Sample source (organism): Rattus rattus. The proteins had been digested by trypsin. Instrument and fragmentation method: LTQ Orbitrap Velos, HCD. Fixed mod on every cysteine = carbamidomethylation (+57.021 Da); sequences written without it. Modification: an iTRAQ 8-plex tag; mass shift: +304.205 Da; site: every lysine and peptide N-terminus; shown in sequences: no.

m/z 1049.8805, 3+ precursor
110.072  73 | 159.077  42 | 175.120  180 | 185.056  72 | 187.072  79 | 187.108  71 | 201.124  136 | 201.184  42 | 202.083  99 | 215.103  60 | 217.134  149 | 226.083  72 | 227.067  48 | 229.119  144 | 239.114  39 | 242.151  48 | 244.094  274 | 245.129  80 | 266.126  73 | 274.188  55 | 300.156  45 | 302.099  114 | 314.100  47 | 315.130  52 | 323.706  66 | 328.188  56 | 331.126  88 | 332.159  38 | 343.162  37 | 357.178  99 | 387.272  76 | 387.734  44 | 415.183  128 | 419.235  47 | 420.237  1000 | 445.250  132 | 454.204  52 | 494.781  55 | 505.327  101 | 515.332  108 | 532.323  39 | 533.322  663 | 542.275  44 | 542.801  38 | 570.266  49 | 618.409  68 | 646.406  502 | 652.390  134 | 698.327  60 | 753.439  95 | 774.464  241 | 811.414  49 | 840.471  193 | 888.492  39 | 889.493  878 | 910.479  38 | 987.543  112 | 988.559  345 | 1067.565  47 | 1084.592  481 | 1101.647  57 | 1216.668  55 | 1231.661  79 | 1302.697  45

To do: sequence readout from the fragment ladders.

Charge 3+ and m/z 1049.8805 put the neutral mass of the precursor at 3146.620 Da.

Reading the y ions from the C-terminus, with water plus a proton (19.018) as the start:
y1 175.120: +156.102 = R
y2 274.188: +99.068 = V
y3 387.272: +113.084 = L/I
y4 515.332: +128.060 = Q
y5 652.390: +137.058 = H
y6 753.439: +101.049 = T
y7 840.471: +87.032 = S
y8 987.543: +147.072 = F
y9 1084.592: +97.049 = P
y10 1231.661: +147.069 = F
y11 1302.697: +71.036 = A
Gap from the last y ion to MH+: 1844.93 = residues left unassigned

Here is the b series, read from the N-terminus and starting from a proton (1.007):
b1 420.237: +419.230 = D with the terminal +304.21
b2 533.322: +113.085 = L/I
b3 646.406: +113.084 = L/I
b4 774.464: +128.058 = Q
b5 889.493: +115.029 = D
b6 988.559: +99.066 = V
b7 1101.647: +113.088 = L/I
b8 1216.668: +115.021 = D

Joining the ladders at b 1216.668 and y 1302.697: 629.27 = residues left unassigned

These steps get as far as DLLQDVLD[gap 629.27]AFPFSTHQLVR, leaving the gaps open. Any L could be I.

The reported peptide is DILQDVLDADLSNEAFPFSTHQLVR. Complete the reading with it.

ADLSNE weighs 629.266, for the gap of 629.27.
Peptide mass: 3146.619 Da (calculated).

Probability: 99%
Assigned peaks:
mz,ion
110.072,immonium H
159.077,DA-CO internal
175.120,y_1
187.072,DA internal
187.108,DV-CO internal
201.124,LS internal
202.083,SN internal
215.103,DV internal
217.134,FP-CO internal
229.119,LD internal
239.114,TH internal
242.151,LQ internal
244.094,QD internal
245.129,FP internal
266.126,HQ internal
274.188,y_2
300.156,LDA internal
302.099,DAD internal
315.130,NEA internal
328.188,DVL internal
331.126,SNE internal
332.159,PFS internal
343.162,QDV internal
357.178,LQD internal
387.272,y_3
415.183,LDAD internal
420.237,b_1
454.204,STHQ internal
505.327,a_2
515.332,y_4
533.322,b_2
542.801,y_9(2+)
570.266,PFSTH internal
618.409,a_3
646.406,b_3
652.390,y_5
698.327,PFSTHQ internal
753.439,y_6
774.464,b_4
840.471,y_7
889.493,b_5
987.543,y_8
988.559,b_6
1067.565,y_9-NH3
1084.592,y_9
1101.647,b_7
1216.668,b_8
1231.661,y_10
1302.697,y_11